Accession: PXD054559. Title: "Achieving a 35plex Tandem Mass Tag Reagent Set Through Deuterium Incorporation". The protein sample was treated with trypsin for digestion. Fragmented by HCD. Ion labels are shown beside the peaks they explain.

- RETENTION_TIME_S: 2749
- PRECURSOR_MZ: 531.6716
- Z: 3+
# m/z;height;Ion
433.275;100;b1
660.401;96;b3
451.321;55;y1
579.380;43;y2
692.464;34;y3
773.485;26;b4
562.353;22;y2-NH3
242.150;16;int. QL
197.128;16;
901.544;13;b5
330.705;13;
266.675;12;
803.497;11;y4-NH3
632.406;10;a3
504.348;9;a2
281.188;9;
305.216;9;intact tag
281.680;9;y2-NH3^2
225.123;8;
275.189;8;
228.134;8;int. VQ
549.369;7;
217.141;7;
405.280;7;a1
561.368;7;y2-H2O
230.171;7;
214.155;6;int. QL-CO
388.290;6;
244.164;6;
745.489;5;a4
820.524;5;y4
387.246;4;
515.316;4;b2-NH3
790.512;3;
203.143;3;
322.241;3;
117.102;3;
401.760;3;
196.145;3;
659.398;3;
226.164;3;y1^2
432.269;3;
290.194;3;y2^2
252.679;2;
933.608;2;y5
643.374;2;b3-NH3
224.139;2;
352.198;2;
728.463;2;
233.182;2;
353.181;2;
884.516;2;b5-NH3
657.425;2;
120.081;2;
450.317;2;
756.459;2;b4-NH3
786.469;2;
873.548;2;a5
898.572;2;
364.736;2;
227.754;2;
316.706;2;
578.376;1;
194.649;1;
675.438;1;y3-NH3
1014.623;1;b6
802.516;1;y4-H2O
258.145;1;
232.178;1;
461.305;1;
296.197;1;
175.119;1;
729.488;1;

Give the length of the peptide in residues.
A total of 8 residues.

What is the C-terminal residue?
Lysine, K.

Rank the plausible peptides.
1. (+304.21)-QVQLQLQK(+304.21) | secure

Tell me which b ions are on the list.
b1, b3, b4, b5 and b6.